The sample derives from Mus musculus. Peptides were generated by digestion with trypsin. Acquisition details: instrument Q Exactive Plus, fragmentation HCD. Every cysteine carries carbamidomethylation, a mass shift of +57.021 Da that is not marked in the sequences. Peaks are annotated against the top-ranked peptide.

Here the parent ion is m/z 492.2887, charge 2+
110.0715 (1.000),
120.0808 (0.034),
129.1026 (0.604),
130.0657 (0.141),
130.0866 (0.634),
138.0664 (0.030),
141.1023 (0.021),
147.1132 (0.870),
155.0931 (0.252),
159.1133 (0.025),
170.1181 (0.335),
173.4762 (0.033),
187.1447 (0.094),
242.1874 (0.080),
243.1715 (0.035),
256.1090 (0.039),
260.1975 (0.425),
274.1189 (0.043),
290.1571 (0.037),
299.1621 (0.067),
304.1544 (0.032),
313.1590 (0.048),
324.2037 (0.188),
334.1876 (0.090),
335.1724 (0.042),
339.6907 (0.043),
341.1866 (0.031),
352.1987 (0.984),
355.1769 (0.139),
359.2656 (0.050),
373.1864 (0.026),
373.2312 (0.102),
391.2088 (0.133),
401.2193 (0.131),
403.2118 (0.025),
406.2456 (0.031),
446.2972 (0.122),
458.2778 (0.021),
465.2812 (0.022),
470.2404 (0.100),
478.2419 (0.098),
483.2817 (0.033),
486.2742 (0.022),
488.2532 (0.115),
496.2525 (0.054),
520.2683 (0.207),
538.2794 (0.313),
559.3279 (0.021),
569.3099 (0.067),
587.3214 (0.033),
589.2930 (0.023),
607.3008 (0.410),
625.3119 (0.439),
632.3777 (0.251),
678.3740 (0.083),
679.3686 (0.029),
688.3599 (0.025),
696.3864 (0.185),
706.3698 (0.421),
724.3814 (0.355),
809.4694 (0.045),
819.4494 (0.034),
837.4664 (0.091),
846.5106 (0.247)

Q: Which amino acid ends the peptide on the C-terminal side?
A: K, that is, lysine.

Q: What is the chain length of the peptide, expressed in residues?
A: The peptide is 7 residues long.

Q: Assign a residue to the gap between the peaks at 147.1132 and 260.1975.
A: It works out to 113.0843, which fits leucine or isoleucine (L/I) (residue mass 113.0841).

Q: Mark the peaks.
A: 147.1132 is y1 +K; 260.1975 is y2 +L; 359.2656 is y3 +V; 446.2972 is y4 +S; 632.3777 is y5 +W; 846.5106 is y6 +K(hib); 352.1987 is b2 +HK(hib); 538.2794 is b3 +W; 625.3119 is b4 +S; 313.1590 is b4++; 724.3814 is b5 +V; 837.4664 is b6 +L; 129.1026 is y1-H2O; 130.0866 is y1-NH3; 242.1874 is y2-H2O; 243.1715 is y2-NH3; 334.1876 is b2-H2O; 335.1724 is b2-NH3; 520.2683 is b3-H2O; 607.3008 is b4-H2O; 304.1544 is b4-H2O++; 706.3698 is b5-H2O; 819.4494 is b6-H2O; 324.2037 is a2; 696.3864 is a5; 809.4694 is a6; 483.2817 is precursor-H2O++; 256.1090 is int. WS-H2O; 274.1189 is int. WS; 355.1769 is int. WSV-H2O; 373.1864 is int. WSV; 401.2193 is int. K(hib)W; 470.2404 is int. K(hib)WS-H2O; 486.2742 is int. WSVL; 488.2532 is int. K(hib)WS; 587.3214 is int. K(hib)WSV; 110.0715 is imm(H)

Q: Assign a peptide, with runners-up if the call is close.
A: HK(hib)WSVLK (highly likely, 90%)